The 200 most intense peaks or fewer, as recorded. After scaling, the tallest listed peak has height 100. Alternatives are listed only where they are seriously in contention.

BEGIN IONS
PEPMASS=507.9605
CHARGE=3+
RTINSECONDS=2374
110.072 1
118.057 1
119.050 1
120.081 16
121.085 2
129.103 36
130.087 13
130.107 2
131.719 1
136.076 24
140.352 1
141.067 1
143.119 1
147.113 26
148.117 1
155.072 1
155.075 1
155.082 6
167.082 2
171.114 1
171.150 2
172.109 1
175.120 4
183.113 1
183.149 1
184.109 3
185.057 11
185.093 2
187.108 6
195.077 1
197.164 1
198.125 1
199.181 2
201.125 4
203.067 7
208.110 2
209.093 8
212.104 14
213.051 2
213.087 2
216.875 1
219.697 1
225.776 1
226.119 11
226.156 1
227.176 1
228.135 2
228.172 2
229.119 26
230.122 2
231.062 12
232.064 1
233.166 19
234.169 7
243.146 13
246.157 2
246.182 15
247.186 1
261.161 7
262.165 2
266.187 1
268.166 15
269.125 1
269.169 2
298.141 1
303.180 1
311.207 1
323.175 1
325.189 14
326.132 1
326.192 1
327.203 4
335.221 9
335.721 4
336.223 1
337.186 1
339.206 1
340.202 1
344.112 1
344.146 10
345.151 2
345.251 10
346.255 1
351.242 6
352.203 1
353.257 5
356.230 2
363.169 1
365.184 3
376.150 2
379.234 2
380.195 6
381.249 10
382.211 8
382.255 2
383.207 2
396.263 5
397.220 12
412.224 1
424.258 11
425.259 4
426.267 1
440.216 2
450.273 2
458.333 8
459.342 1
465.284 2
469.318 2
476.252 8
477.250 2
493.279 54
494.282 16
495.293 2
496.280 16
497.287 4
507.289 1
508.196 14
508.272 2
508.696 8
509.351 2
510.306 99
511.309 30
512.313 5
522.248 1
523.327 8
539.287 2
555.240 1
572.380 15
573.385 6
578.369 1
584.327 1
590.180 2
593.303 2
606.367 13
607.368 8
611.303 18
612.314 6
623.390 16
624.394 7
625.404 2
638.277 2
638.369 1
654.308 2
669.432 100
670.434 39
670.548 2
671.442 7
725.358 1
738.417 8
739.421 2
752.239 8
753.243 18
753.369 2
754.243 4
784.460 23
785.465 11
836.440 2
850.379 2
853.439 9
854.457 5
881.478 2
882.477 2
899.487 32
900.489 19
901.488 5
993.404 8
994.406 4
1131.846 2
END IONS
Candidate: KNPGLLDDPNLVVK (confidence 99%)
Modifications: none
Chemical formula: C68H116N18O21
Calculated mass: 1520.8562 Da
Error: +2.2 ppm
Share of listed intensity explained: 75%
Cleavages seen: 12 of 13
Annotated peaks: {"669.432": "y6", "510.306": "b5", "493.279": "b5-NH3", "670.434": "y6 isotope", "129.103": "y1-H2O", "899.487": "y8", "511.309": "b5 isotope", "229.119": "int(LD)", "147.113": "y1", "784.460": "y7", "900.489": "y8 isotope", "611.303": "int(PGLLDD)", "496.280": "int(PGLLD)", "623.390": "b6", "494.282": "b5-NH3 isotope", "268.166": "int(PGL)", "246.182": "y2", "572.380": "y5", "325.189": "int(PNL)", "212.104": "int(NP)", "606.367": "b6-NH3", "130.087": "y1-NH3", "243.146": "b2", "231.062": "int(DD)", "397.220": "b4", "424.258": "int(PNLV)", "785.465": "y7 isotope", "226.119": "b2-NH3", "345.251": "y3", "381.249": "int(PGLL)", "344.146": "int(LDD)", "853.439": "b8", "335.221": "y6++", "458.333": "y4", "523.327": "int(PNLVV)", "382.211": "int(NPGL)", "738.417": "b7", "607.368": "b6-NH3 isotope", "203.067": "int(DD-CO)", "624.394": "b6 isotope", "671.442": "y6 2nd isotope", "155.082": "int(PG)", "573.385": "y5 isotope", "380.195": "b4-NH3", "901.488": "y8 2nd isotope", "512.313": "b5 2nd isotope", "327.203": "int(NLV)", "335.721": "y6++ isotope", "497.287": "int(PGLLD) isotope", "201.125": "int(LD-CO)", "425.259": "int(PNLV) isotope", "184.109": "int(NP-CO)", "230.122": "int(LD) isotope", "228.135": "int(NL)", "440.216": "int(DPNL)", "228.172": "y2-H2O", "382.255": "int(PGLL) isotope", "199.181": "int(LL-CO)", "739.421": "b7 isotope", "881.478": "y8-H2O", "345.151": "int(LDD) isotope", "269.169": "int(PGL) isotope", "185.093": "int(DP-CO)", "213.087": "int(DP)", "130.107": "y1-H2O isotope", "346.255": "y3 isotope", "336.223": "y6++ 2nd isotope", "247.186": "y2 isotope", "326.192": "int(PNL) isotope", "148.117": "y1 isotope", "323.175": "b3-NH3", "171.114": "int(GL)", "269.125": "int(NPG)", "340.202": "b3", "227.176": "int(LL)", "143.119": "int(GL-CO)", "232.064": "int(DD) isotope"}

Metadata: The biological source of the sample is Homo sapiens. Fragmented using HCD.